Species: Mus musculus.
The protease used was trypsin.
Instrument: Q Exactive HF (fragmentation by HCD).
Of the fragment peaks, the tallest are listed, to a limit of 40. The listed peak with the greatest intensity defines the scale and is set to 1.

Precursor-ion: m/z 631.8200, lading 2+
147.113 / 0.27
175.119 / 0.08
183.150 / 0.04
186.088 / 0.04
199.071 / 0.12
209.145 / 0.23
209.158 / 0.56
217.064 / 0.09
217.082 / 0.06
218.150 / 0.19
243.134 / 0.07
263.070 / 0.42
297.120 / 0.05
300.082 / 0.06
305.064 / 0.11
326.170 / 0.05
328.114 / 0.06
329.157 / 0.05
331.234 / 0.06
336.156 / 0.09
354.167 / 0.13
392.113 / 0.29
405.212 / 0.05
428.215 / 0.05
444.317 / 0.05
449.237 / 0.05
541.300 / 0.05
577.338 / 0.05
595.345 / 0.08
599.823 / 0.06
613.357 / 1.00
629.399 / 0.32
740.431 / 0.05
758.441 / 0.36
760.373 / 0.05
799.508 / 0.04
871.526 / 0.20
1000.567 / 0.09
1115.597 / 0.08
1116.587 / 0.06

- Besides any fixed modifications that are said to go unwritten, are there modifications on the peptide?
  Yes, specifically oxidation on M1.

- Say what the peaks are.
  147.113 y1, 186.088 int GQ, 199.071 b2-CH4SO, 218.150 y2, 243.134 int EL, 263.070 b2, 328.114 b3-CH4SO, 331.234 y3, 392.113 b3, 428.215 int LEGQ, 444.317 y4, 599.823 prec-CH4SO²⁺, 629.399 y6, 740.431 y7-H2O, 758.441 y7, 871.526 y8, 1000.567 y9, 1115.597 y10

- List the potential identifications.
  - M(+15.99)DELEGQLLAK (prob. 99%)

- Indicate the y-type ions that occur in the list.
  y1, y2, y3, y4, y6, y7, y8, y9 and y10.

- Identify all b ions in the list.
  b2 and b3.

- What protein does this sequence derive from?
  Pentraxin (PTX) domain-containing protein (Nptxr, Q3UH69), residues 289 to 299.

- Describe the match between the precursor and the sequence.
  Referenced to the computed m/z of 631.8185, the error is +2.4 ppm.